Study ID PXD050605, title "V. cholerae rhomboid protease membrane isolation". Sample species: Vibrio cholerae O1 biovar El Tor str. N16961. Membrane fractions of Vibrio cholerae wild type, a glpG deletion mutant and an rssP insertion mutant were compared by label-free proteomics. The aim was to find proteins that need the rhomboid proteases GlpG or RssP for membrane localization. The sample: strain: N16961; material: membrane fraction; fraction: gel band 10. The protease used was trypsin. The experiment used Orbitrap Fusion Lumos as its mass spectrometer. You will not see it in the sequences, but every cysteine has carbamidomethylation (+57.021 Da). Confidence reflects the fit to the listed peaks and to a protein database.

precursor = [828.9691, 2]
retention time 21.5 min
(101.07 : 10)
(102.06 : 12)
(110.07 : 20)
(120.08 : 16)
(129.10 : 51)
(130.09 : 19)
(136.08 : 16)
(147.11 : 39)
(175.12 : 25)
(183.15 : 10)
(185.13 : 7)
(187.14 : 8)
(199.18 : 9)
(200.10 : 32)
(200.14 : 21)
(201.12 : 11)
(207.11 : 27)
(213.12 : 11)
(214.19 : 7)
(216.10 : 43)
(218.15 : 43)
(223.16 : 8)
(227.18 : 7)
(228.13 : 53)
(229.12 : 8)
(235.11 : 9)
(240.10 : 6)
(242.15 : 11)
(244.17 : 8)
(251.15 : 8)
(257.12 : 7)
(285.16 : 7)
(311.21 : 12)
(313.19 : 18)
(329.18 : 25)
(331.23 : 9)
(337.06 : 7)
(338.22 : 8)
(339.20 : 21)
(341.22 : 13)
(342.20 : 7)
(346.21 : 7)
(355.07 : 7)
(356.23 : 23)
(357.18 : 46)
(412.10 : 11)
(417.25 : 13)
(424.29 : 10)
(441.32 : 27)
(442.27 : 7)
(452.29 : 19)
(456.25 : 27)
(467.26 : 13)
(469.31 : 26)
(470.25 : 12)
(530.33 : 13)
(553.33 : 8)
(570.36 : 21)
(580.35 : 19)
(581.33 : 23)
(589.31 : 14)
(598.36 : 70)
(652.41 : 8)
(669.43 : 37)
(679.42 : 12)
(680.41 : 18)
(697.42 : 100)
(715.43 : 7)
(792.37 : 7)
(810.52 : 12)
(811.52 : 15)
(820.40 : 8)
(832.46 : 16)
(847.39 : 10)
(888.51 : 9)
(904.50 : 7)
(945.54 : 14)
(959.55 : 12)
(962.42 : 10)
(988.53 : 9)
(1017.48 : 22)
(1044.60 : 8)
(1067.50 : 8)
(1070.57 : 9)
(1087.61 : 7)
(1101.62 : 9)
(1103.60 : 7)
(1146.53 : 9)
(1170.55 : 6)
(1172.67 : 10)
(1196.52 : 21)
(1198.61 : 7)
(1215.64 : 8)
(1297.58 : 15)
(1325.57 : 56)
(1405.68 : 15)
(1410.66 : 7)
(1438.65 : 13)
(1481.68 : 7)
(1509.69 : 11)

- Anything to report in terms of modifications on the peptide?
  Modifications to report: none.

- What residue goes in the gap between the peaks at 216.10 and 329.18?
  Difference 113.08, in line with leucine or isoleucine (L/I) (residue mass 113.08).

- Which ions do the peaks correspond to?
  147.11: y1
218.15: y2
346.21: y3
417.25: y4
530.33: y5
888.51: y9
959.55: y10
1087.61: y11
216.10: b2
329.18: b3
442.27: b4
129.10: y1-H2O
130.09: y1-NH3
200.14: y2-H2O
201.12: y2-NH3
101.07: immonium Q

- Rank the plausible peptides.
  SQILQQAGTSILAQAK (prob. 99%)

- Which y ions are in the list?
  y1, y2, y3, y4, y5, y9, y10 and y11.